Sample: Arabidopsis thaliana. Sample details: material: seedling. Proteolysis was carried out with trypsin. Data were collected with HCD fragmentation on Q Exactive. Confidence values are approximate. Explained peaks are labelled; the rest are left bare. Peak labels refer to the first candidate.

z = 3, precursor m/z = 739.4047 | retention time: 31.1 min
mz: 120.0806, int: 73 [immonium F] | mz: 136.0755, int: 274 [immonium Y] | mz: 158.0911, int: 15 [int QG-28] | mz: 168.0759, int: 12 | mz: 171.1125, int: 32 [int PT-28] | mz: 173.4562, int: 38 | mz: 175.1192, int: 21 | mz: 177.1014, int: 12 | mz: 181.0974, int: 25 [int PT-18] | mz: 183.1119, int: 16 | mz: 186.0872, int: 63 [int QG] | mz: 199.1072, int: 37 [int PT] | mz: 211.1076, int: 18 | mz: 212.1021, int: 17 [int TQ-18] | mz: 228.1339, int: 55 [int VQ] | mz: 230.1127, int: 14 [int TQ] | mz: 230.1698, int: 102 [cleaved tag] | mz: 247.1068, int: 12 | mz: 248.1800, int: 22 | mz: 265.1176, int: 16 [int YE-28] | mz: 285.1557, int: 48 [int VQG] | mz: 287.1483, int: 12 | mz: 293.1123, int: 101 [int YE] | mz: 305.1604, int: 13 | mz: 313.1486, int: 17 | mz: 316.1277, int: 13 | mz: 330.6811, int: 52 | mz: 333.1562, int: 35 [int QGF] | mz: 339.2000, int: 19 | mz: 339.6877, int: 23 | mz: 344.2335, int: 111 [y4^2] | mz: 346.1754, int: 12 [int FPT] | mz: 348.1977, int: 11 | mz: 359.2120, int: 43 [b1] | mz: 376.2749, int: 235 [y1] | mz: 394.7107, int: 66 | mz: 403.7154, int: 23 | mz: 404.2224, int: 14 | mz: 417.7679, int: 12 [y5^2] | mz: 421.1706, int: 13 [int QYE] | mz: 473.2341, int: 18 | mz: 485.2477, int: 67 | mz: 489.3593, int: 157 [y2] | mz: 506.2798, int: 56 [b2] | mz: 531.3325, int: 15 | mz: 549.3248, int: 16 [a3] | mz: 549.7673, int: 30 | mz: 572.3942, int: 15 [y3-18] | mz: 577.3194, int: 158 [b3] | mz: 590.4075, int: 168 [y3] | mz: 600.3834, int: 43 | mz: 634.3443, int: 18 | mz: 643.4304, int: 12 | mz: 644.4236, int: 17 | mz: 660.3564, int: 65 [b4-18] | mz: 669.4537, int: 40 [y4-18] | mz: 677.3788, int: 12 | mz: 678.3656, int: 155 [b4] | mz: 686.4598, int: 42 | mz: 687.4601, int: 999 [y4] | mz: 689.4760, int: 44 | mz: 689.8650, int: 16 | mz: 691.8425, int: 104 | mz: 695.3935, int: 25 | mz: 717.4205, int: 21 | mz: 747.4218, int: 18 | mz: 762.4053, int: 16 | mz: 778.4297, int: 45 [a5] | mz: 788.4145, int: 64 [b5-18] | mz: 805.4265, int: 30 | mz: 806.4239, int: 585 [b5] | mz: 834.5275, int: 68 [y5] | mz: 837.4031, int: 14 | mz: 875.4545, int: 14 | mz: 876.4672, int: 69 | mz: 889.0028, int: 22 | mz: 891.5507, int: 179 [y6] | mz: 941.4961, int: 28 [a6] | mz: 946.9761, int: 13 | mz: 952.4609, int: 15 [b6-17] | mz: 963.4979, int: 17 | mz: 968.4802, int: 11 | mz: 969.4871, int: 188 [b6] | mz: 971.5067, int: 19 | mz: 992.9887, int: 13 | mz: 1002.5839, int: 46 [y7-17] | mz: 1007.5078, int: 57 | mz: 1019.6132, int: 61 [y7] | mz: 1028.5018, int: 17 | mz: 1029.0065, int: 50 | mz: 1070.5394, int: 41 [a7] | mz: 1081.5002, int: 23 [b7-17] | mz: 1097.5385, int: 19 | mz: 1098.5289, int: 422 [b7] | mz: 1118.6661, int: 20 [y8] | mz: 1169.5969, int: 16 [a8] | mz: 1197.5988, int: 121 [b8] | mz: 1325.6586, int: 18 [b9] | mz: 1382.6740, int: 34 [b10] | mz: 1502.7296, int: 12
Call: [+229.1629]-EFATQYEVQGFPTIK[+229.1629] (99%)
PTMs: a TMT 6/10/11-plex tag on the N-terminus and a TMT 6/10/11-plex tag on K15 | Calculated mass: 2215.1931 Da | Mass error: -0.4 ppm | Matched intensity: 80% | Backbone bonds with an ion: 14 of 14 | Precursor neutral mass: 2215.192 Da